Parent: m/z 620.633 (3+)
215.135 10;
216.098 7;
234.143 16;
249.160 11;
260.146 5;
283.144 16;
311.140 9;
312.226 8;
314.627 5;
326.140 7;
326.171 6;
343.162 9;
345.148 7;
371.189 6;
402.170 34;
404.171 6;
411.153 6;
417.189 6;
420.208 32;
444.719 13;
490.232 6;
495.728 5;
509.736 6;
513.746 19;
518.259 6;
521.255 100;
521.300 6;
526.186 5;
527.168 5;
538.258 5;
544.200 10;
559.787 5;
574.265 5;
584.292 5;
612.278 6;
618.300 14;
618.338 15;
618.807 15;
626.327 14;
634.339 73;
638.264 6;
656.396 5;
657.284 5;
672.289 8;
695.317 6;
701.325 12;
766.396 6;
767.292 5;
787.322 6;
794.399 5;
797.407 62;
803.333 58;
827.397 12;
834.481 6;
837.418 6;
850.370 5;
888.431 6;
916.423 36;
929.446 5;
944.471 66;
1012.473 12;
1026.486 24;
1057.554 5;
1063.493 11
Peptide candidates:
  MKEGQNDIFYITGESK (prob. 99%)
Theoretical neutral mass: 1858.8771 Da
Annotation: 234.14 y2, 283.14 int. FY-CO, 311.14 int. FY, 343.16 int. NDI, 402.17 b7^2+, 420.21 y4, 490.23 int. NDIF, 521.26 y5, 574.27 b5, 634.34 y6, 797.41 y7, 803.33 b7, 916.42 b8, 944.47 y8, 1057.55 y9, 1063.49 b9

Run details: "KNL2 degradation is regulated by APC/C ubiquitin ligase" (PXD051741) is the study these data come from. The sample is from Arabidopsis thaliana. GS-tagged KNL2 was affinity-purified on IgG magnetic beads from PSB-D cell extracts, separated by SDS-PAGE, and the gel lanes were sliced and digested in-gel with trypsin. Peptides were run on a C18 nanoLC coupled to a maXis plus UHR-QTOF with DDA and CID. enzyme=trypsin. Instrument for these spectra: maXis.